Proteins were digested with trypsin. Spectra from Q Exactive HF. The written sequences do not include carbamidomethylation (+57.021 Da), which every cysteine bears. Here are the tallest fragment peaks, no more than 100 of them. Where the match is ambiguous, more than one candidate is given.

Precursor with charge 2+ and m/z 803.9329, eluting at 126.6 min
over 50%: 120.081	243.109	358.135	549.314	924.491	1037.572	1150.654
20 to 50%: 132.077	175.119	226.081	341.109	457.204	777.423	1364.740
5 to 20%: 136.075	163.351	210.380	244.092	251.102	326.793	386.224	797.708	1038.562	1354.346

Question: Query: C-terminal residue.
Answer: Arginine, R.

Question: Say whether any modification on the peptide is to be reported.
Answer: No modifications to list.

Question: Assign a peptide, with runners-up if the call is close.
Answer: NQDVLLFIDNIFR
Match confidence: almost certain, 99%

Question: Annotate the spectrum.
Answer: 120.08 -> Imm-F, 175.12 -> y1, 226.08 -> b2-NH3, 243.11 -> b2, 244.09 -> int. QD, 341.11 -> b3-NH3, 358.14 -> b3, 457.20 -> b4, 549.31 -> y4, 777.42 -> y6, 924.49 -> y7, 1037.57 -> y8, 1038.56 -> y8 M+1, 1150.65 -> y9